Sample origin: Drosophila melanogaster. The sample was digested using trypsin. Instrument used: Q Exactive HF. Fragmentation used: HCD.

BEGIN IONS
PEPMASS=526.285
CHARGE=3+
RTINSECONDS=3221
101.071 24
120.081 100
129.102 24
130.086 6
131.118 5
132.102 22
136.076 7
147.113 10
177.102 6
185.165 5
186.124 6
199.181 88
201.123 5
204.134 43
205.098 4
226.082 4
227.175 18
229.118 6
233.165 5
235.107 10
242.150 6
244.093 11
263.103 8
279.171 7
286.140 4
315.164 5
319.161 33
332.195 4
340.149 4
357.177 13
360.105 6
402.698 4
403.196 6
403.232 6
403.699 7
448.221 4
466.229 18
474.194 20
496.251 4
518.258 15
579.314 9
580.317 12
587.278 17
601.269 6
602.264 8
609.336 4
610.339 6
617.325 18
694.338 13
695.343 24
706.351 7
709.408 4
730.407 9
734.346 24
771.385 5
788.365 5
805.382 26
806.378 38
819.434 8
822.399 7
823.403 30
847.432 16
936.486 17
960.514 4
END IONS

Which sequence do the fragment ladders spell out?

For precursor m/z 526.285 and charge 3+: neutral mass 1575.833 Da.

y series read C-terminus first; origin at water plus a proton (19.018):
y1 147.113: +128.095 = K
y2 204.134: +57.021 = G
y3 332.195: +128.061 = Q
y4 403.232: +71.037 = A
y5 518.258: +115.026 = D
y6 617.325: +99.067 = V
y7 730.407: +113.082 = L/I
What remains between the final y ion and the whole peptide (MH+)? 846.43 = an open gap

The b ions, taken from the N-terminus, build up from a proton (1.007):
b? 474.194: +473.187 = an open gap
b? 587.278: +113.084 = L/I
b? 734.346: +147.068 = F
b? 847.432: +113.086 = L/I
b? 960.514: +113.082 = L/I

Reading, N- to C-terminus: (473.187 Da)LFLLVDAQGK (unresolved stretches are given as masses). Each L may be isoleucine.

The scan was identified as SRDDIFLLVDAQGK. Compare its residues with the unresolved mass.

- SRDD: calculated 473.187, observed 473.187
The peptide's calculated mass is 1575.826 Da.

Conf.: very strong, 99%
What each peak is: y1 (147.113) | y2 (204.134) | y3 (332.195) | y4 (403.232) | y5 (518.258) | y6 (617.325) | y7 (730.407) | b4 (474.194) | b5 (587.278) | b6 (734.346) | b7 (847.432) | b8 (960.514) | y1-H2O (129.102) | y1-NH3 (130.086) | y2-H2O (186.124) | y3-NH3 (315.164) | a6 (706.351) | a7 (819.434) | internal VDA (286.140) | immonium Q (101.071) | immonium F (120.081)